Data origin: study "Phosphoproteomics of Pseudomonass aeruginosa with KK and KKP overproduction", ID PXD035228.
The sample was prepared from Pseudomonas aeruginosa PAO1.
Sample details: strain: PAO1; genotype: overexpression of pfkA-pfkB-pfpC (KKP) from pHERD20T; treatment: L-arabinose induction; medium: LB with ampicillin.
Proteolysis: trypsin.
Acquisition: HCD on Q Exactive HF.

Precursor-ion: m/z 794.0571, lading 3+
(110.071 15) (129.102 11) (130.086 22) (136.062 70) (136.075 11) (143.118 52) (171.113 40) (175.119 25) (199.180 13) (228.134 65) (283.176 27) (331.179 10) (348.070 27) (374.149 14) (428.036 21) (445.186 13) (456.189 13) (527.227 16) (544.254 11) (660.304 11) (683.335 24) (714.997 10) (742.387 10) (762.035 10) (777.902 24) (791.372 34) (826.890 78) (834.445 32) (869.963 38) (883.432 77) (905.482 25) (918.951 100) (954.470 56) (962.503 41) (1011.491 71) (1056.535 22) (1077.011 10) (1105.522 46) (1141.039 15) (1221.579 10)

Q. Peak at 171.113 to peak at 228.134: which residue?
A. The gap equals 57.021 and corresponds to glycine (G), which has a residue mass of 57.021.

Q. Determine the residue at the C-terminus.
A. Arginine, i.e. R.

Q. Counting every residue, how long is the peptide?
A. Peptide length = 22 residues.

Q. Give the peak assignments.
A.
* 175.119 = y1
* 660.304 = y5
* 683.335 = y11 2+
* 791.372 = y13 2+
* 826.890 = y14 2+
* 883.432 = y15 2+
* 918.951 = y16 2+
* 954.470 = y17 2+
* 1011.491 = y18 2+
* 1077.011 = y19 2+
* 1105.522 = y20 2+
* 1141.039 = y21 2+
* 171.113 = b2
* 228.134 = b3
* 544.254 = b6
* 742.387 = y13-H3PO4 2+
* 777.902 = y14-H3PO4 2+
* 834.445 = y15-H3PO4 2+
* 869.963 = y16-H3PO4 2+
* 905.482 = y17-H3PO4 2+
* 962.503 = y18-H3PO4 2+
* 1056.535 = y20-H3PO4 2+
* 456.189 = b5-NH3
* 527.227 = b6-NH3
* 143.118 = a2
* 374.149 = internal AGMN

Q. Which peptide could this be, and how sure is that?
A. VAGMNAALATDVGIVRT[+79.9663]QNQDR
Conf.: probable, 90%
Could also be: VAGMNAALAT[+79.9663]DVGIVRTQNQDR [unlikely, 10%]
The site of the modification is ambiguous.

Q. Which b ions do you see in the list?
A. b2, b3 and b6.